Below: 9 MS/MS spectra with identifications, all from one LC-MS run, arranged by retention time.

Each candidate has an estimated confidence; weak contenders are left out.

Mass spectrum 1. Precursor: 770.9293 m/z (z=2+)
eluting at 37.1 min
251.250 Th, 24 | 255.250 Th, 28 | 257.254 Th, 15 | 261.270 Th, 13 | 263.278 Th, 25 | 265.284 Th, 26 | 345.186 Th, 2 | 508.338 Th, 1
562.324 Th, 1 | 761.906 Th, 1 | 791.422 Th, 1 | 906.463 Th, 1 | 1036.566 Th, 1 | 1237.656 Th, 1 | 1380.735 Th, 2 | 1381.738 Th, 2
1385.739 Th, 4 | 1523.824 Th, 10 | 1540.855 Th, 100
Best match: [TMTpro]-AEGTQNQGK[TMTpro]
ID confidence: fairly high
Elemental formula: C52[13C]14H111N15[15N]4O22
Organism: Cricetulus griseus
Observed mass: 1539.844 Da
Stretches of unproven order: A1-E2, T4-Q5, N6-Q7, G8-K9
Explained peaks:
parent: 1540.855
y7: 1036.566
b5: 791.422
y2: 508.338
b3: 562.324

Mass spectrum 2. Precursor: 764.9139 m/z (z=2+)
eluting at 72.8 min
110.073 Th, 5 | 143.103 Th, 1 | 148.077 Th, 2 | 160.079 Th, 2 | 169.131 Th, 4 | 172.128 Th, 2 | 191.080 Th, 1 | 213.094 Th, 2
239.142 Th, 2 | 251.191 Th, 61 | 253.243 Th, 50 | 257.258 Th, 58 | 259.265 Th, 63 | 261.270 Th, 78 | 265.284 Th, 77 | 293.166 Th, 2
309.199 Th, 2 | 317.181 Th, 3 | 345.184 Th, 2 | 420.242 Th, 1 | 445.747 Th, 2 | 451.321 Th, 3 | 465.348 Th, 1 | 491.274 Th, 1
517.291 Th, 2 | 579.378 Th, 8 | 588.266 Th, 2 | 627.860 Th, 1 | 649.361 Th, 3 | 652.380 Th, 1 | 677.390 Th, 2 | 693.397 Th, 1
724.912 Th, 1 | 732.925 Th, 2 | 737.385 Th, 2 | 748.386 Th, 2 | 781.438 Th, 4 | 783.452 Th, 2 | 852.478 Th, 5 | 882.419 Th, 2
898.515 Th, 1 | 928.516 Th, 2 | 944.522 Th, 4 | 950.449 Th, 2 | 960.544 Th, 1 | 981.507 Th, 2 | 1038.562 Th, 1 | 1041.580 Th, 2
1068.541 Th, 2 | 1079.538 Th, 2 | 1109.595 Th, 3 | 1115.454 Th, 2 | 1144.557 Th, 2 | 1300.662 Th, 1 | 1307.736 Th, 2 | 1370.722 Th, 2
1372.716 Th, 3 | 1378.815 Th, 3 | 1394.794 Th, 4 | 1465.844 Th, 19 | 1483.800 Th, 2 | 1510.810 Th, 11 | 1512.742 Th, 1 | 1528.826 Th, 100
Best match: [TMTpro]-DAWASDQK[TMTpro]
ID confidence: fairly high
Elemental formula: C55[13C]14H107N13[15N]4O21
Observed mass: 1527.813 Da
Stretches of unproven order: S5-D6
Explained peaks:
parent: 1528.826
y2: 579.378
y5: 852.478
y4: 781.438
y7: 1109.595
y1: 451.321
a3: 649.361
b4: 748.386
y3-NH3: 677.390
b6: 950.449
b1: 420.242
y6: 1038.562
b2: 491.274

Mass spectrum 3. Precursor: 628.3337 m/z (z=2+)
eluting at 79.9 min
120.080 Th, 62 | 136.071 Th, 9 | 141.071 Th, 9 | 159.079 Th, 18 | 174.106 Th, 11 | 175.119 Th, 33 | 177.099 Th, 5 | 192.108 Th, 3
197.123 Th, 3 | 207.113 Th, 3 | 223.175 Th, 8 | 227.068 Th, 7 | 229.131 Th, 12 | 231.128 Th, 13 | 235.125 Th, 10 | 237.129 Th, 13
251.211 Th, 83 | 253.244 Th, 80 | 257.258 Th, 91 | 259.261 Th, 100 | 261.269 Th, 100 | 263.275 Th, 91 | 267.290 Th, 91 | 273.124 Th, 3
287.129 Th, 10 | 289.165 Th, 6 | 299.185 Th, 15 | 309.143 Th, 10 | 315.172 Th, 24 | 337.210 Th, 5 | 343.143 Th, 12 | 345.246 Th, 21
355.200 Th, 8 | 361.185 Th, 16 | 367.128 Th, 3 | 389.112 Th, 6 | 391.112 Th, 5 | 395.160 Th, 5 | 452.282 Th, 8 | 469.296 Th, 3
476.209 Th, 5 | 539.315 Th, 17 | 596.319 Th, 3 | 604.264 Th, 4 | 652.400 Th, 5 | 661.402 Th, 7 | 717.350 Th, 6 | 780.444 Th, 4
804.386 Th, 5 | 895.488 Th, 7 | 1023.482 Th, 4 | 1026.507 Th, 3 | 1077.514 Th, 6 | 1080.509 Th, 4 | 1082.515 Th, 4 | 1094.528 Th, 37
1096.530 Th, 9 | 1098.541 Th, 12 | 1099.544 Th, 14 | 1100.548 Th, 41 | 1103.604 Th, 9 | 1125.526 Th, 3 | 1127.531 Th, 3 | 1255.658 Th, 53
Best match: [TMTpro]-FSIQDADR
ID confidence: fairly high
Elemental formula: C48[13C]7H87N13[15N]2O18
Organism: Cricetulus griseus
Observed mass: 1254.653 Da
Stretches of unproven order: A6-D7
Explained peaks:
immonium F: 120.080
parent: 1255.658
y1: 175.119
b2: 539.315
y3: 361.185
b1: 452.282
b5: 895.488
y6: 717.350
b3: 652.400
y7: 804.386
y4: 476.209
y5: 604.264
y2-NH3: 273.124

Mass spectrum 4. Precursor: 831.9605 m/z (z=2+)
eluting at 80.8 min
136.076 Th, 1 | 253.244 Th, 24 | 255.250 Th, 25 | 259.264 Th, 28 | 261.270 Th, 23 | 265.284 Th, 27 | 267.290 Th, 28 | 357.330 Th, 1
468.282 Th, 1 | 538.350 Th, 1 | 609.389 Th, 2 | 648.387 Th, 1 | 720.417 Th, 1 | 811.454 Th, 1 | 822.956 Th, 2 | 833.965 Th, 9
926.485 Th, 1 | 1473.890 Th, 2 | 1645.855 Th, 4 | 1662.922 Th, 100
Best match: [TMTpro]-LTEYDQASK[TMTpro]
ID confidence: fairly high
Elemental formula: C61[13C]14H121N13[15N]4O24
Observed mass: 1661.906 Da
Stretches of unproven order: L1-E3, S8-K9
Explained peaks:
parent: 1662.922
parent-H2O^2: 822.956
y3: 609.389
immonium Y: 136.076
b3: 648.387
y4-NH3: 720.417
b4: 811.454
y2: 538.350
b5: 926.485

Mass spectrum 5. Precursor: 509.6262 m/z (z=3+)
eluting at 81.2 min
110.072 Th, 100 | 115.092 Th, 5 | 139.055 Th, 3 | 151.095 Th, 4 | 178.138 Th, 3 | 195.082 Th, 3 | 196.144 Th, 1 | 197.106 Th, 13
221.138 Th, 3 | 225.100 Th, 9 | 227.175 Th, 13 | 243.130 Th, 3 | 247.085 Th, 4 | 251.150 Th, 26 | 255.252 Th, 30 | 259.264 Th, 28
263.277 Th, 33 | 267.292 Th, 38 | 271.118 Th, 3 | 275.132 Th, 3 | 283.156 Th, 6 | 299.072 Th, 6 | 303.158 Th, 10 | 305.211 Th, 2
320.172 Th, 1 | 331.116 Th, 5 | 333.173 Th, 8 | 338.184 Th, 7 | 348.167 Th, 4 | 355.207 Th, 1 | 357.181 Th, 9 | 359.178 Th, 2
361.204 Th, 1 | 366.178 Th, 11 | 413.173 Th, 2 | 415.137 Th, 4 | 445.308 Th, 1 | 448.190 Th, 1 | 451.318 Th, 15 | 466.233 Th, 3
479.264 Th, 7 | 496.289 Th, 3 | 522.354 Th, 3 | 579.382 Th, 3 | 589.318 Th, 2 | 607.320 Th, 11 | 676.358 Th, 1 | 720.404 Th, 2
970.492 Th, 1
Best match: [Acetyl]-VSHLQLNNGAK[TMTpro]
ID confidence: high
Elemental formula: C60[13C]7H112N18[15N]2O20
Organism: Cricetulus griseus
Observed mass: 1525.857 Da
Stretches of unproven order: V1-H3
Explained peaks:
immonium H: 110.072
y1: 451.318
b5: 607.320
b3: 366.178
b4: 479.264
a3: 338.184
b3-H2O: 348.167
y3: 579.382
b8-NH3^2: 466.233
y2: 522.354
b5-H2O: 589.318
b6: 720.404

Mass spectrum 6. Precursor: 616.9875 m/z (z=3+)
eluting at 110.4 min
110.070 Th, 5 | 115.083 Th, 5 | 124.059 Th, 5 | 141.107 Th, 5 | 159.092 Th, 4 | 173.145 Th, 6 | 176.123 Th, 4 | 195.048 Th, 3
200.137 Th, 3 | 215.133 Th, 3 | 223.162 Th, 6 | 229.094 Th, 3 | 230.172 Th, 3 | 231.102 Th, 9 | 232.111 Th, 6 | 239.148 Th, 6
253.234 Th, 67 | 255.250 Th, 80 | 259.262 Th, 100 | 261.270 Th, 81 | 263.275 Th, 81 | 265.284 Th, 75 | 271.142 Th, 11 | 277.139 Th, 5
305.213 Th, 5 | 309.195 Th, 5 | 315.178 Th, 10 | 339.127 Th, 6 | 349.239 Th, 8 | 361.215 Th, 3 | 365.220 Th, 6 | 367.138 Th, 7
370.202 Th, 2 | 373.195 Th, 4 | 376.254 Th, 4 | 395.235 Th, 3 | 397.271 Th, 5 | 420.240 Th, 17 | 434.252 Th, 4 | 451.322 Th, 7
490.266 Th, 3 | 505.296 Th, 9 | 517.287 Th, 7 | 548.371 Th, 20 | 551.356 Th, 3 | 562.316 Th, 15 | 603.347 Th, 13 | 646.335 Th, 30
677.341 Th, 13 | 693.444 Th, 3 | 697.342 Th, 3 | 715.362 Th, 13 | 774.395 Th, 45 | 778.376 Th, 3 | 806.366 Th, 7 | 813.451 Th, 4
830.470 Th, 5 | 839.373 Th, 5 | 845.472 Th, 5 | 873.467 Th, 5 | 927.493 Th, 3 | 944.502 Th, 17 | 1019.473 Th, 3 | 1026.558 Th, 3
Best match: [TMTpro]-DPEC[Carbamidomethyl]VNNLLEVSR
ID confidence: fairly high
Elemental formula: C71[13C]7H130N20[15N]2O27S
Observed mass: 1847.941 Da
Stretches of unproven order: N7-L8, V11-R13
Explained peaks:
b3: 646.335
b1: 420.240
y8: 944.502
y12^2: 715.362
y5: 603.347
b4: 806.366
b2: 517.287
y7: 830.470
cleaved tag: 305.213
y7-NH3: 813.451
y3: 361.215
y9-NH3: 1026.558
y4: 490.266
y8-NH3: 927.493
b6: 1019.473

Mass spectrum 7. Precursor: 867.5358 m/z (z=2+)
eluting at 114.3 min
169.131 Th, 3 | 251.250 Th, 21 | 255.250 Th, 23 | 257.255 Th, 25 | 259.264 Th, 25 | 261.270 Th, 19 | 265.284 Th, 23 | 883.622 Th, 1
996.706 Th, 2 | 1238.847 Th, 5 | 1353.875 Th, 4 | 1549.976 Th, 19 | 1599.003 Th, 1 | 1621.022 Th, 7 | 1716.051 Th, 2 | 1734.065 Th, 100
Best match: [Acetyl]-AAPVDLELK[TMTpro]K[TMTpro]
ID confidence: fairly high
Elemental formula: C67[13C]14H138N14[15N]4O22
Observed mass: 1733.057 Da
Stretches of unproven order: P3-V4, L6-E7
Explained peaks:
parent: 1734.065
y8: 1549.976
y9: 1621.022
y5: 1238.847
y6: 1353.875
y3: 996.706
y2: 883.622

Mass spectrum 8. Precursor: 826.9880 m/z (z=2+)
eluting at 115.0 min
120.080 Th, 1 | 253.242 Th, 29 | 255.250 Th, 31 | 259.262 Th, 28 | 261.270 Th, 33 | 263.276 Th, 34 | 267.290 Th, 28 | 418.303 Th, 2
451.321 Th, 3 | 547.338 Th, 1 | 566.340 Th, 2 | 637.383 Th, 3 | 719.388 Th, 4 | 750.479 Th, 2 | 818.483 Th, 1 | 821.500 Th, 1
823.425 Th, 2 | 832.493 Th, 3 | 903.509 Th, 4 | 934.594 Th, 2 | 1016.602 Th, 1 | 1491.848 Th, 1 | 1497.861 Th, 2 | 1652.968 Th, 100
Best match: [TMTpro]-LEGDLALADK[TMTpro]
ID confidence: fairly high
Elemental formula: C61[13C]14H127N13[15N]4O23
Organism: Cricetulus griseus
Observed mass: 1651.961 Da
Stretches of unproven order: G3-D4
Explained peaks:
parent: 1652.968
b6: 903.509
b4: 719.388
y1: 451.321
y3: 637.383
y4: 750.479
y6: 934.594
y2: 566.340
b1: 418.303
y5: 821.500
parent-NH3^2: 818.483
b7: 1016.602
b2: 547.338

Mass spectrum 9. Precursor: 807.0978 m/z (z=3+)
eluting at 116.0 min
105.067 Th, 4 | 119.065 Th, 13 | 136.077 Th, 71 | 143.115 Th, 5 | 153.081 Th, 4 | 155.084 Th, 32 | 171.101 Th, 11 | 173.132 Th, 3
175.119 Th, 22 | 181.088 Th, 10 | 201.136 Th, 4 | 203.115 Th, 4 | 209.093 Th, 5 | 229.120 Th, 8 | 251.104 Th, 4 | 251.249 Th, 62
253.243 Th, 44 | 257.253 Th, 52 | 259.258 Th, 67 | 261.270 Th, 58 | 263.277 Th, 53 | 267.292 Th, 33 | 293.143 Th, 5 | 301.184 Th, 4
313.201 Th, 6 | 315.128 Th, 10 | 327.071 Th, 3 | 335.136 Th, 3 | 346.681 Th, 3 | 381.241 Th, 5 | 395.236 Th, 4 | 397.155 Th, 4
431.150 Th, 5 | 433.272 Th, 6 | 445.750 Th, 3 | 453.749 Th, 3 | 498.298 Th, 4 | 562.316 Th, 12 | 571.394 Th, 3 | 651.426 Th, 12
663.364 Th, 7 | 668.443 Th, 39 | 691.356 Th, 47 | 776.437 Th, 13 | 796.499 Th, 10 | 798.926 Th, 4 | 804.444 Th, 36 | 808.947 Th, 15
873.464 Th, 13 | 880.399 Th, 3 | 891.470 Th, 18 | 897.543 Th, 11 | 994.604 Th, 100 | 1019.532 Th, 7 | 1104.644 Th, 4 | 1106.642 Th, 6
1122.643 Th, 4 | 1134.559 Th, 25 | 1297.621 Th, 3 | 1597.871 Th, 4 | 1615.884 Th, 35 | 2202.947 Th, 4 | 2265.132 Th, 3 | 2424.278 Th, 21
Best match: [TMTpro]-QEELSQDYQPTQPGLLLR
ID confidence: high
Elemental formula: C100[13C]7H172N26[15N]2O35
Observed mass: 2418.272 Da
Stretches of unproven order: G14-L17
Explained peaks:
y9: 994.604
immonium Y: 136.077
b3: 691.356
y6: 668.443
b4: 804.444
b7: 1134.559
y1: 175.119
b5: 891.470
b5-H2O: 873.464
y6-NH3: 651.426
b2: 562.316
y8: 897.543
y7: 796.499
b6: 1019.532
a3: 663.364
b1: 433.272
y10-H2O: 1104.644
y5: 571.394
b8: 1297.621

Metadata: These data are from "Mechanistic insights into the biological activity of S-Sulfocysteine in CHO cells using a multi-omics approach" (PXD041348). Sample source (organism): Cricetulus griseus. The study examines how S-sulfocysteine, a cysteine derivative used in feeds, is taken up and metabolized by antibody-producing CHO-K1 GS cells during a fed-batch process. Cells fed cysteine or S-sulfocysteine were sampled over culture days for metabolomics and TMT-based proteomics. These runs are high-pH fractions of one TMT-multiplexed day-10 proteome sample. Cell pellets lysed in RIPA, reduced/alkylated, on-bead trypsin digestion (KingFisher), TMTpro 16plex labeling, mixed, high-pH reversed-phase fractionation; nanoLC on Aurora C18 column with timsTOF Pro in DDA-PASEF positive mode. Experimental condition: run type: fraction series; strain: CHO-K1 GS; material: cells; extract: tryptic peptides, high pH reversed-phase fraction; fraction: fraction 2. Cleavage enzyme: trypsin. Instrument for these spectra: timsTOF Pro.